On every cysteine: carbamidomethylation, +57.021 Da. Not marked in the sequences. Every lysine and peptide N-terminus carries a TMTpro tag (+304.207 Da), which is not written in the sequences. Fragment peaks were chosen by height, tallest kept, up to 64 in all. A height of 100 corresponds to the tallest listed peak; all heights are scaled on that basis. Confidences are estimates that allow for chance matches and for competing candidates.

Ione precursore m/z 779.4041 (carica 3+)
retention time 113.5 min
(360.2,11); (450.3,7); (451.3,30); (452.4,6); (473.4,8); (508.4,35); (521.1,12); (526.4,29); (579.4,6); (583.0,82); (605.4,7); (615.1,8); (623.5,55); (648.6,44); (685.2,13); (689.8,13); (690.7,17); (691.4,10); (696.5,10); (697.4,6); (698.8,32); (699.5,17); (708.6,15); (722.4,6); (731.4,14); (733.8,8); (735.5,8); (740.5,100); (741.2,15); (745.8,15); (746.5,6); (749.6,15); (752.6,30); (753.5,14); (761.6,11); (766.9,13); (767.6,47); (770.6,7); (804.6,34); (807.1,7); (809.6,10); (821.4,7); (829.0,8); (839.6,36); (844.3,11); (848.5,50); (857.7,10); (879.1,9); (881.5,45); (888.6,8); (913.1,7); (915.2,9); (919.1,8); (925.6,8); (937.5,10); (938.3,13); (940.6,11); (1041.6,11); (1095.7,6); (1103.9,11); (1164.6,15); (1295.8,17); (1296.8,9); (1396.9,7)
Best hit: EMMLQNLMTTSEDGK
Confidence: 99%
Monoisotopic mass: 2335.1719 Da | Precursor error: +7.9 ppm | From protein: Outer kinetochore KNL1 complex subunit KNL1 (KNL1, Q8NG31) | Organism: Homo sapiens | Residues the ladder does not order: E1-M3
Assignments:
* 451.3 = y1
* 452.4 = y1 isotope
* 508.4 = y2
* 526.4 = b6++
* 583.0 = b7++
* 605.4 = y3-H2O
* 623.5 = y3
* 648.6 = b8++
* 696.5 = b3
* 698.8 = b9++
* 735.5 = y4-NH3
* 740.5 = b10-H2O++
* 749.6 = b10++
* 752.6 = y4
* 753.5 = y4 isotope
* 809.6 = b4
* 839.6 = y5
* 848.5 = b12-H2O++
* 857.7 = b12++
* 915.2 = b13++
* 937.5 = b5
* 940.6 = y6
* 1041.6 = y7
* 1164.6 = b7
* 1295.8 = b8
* 1296.8 = b8 isotope
* 1396.9 = b9

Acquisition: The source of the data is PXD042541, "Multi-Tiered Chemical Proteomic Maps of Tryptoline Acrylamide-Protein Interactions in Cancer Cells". Sample organism: Homo sapiens. Human cancer cells treated with alkynylated stereoprobes; labelled proteins enriched and analysed by multiplexed chemoproteomic LC-MS/MS on Orbitrap Fusion/Eclipse. Recorded for this sample: strain: Ramos; material: cells. The protease here was trypsin. How were the ions fragmented? By CID. Fragment tolerance: 0.5 m/z.